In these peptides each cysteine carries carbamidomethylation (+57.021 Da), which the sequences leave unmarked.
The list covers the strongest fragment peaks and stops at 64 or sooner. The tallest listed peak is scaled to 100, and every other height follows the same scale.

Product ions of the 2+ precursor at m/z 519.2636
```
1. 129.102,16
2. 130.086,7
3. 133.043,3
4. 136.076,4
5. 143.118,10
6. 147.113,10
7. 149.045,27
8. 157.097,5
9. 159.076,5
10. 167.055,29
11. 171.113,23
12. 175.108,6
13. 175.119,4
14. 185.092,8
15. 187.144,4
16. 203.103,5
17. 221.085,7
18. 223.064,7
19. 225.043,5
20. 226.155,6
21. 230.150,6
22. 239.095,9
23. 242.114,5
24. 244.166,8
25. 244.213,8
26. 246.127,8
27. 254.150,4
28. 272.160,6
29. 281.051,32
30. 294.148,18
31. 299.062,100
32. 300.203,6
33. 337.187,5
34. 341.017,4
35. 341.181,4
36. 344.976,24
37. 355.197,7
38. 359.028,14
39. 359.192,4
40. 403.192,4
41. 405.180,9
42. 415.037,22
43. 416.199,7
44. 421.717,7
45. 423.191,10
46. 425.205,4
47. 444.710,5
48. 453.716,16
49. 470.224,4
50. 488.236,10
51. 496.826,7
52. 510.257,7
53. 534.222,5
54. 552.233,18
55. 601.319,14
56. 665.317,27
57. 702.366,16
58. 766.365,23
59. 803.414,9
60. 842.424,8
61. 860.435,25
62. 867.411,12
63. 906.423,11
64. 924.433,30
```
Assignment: LGTTLEEM(ox)K
Confidence: very high
Modifications: oxidation on M8; Precursor mass error: +1.5 ppm; Backbone bonds with an ion: 8 of 8; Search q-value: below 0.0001; Observed mass: 1036.513 Da; Order not shown by the fragments: none
Annotation:
```
1. 129.102,16 [y1-H2O]
2. 130.086,7 [y1-NH3]
3. 133.043,3 [unknown]
4. 136.076,4 [unknown]
5. 143.118,10 [a2]
6. 147.113,10 [y1]
7. 149.045,27 [unknown]
8. 157.097,5 [unknown]
9. 159.076,5 [unknown]
10. 167.055,29 [unknown]
11. 171.113,23 [b2]
12. 175.108,6 [unknown]
13. 175.119,4 [unknown]
14. 185.092,8 [unknown]
15. 187.144,4 [unknown]
16. 203.103,5 [unknown]
17. 221.085,7 [unknown]
18. 223.064,7 [unknown]
19. 225.043,5 [unknown]
20. 226.155,6 [unknown]
21. 230.150,6 [y2-CH4SO]
22. 239.095,9 [unknown]
23. 242.114,5 [unknown]
24. 244.166,8 [a3]
25. 244.213,8 [unknown]
26. 246.127,8 [unknown]
27. 254.150,4 [b3-H2O]
28. 272.160,6 [b3]
29. 281.051,32 [unknown]
30. 294.148,18 [y2]
31. 299.062,100 [unknown]
32. 300.203,6 [unknown]
33. 337.187,5 [unknown]
34. 341.017,4 [unknown]
35. 341.181,4 [unknown]
36. 344.976,24 [unknown]
37. 355.197,7 [b4-H2O]
38. 359.028,14 [unknown]
39. 359.192,4 [y3-CH4SO]
40. 403.192,4 [unknown]
41. 405.180,9 [y3-H2O]
42. 415.037,22 [unknown]
43. 416.199,7 [unknown]
44. 421.717,7 [unknown]
45. 423.191,10 [y3]
46. 425.205,4 [y7-H2O++]
47. 444.710,5 [unknown]
48. 453.716,16 [y8-H2O++]
49. 470.224,4 [unknown]
50. 488.236,10 [y4-CH4SO]
51. 496.826,7 [unknown]
52. 510.257,7 [prec-H2O++]
53. 534.222,5 [y4-H2O]
54. 552.233,18 [y4]
55. 601.319,14 [y5-CH4SO]
56. 665.317,27 [y5]
57. 702.366,16 [y6-CH4SO]
58. 766.365,23 [y6]
59. 803.414,9 [y7-CH4SO]
60. 842.424,8 [unknown]
61. 860.435,25 [y8-CH4SO]
62. 867.411,12 [y7]
63. 906.423,11 [y8-H2O]
64. 924.433,30 [y8]
```

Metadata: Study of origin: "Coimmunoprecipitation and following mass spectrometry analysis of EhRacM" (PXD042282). The sample material stems from Entamoeba histolytica HM-1:IMSS. Digested with trypsin. Which instrument? Orbitrap Fusion Lumos.